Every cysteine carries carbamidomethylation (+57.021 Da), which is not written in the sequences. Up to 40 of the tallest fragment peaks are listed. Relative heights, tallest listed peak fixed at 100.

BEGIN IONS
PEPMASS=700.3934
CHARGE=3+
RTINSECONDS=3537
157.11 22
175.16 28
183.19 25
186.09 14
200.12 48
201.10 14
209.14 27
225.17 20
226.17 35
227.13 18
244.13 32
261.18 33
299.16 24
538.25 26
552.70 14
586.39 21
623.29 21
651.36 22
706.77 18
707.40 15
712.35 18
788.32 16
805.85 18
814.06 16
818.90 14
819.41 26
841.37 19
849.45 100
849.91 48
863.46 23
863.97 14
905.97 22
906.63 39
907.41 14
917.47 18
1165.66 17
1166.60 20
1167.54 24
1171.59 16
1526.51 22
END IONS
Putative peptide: RLMHIHENRPGVLTALNK (high)
Mods: none
Monoisotopic mass: 2098.1582 Da
Precursor error: +0.1 ppm
Share of listed intensity explained: 33%
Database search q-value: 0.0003
Protein: D-3-phosphoglycerate dehydrogenase (serA, P0A9T2)
Residues: 339-356
Fragment ions: 244.13: y2-NH3; 261.18: y2; 538.25: b4; 623.29: a5; 651.36: b5; 712.35: b12-NH3++ or b12-H2O++; 788.32: b6; 818.90: b14-H2O++; 849.91: y15++; 863.46: b15++; 906.63: y16-H2O++; 917.47: b7; 1165.66: y11-NH3

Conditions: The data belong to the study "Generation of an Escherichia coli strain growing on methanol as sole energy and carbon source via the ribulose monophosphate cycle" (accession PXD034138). The sample under study is from Escherichia coli. Proteins were proteolysed with trypsin. The spectra were recorded on Orbitrap Fusion Lumos. MS2 resolution: low (0.5 m/z tolerance).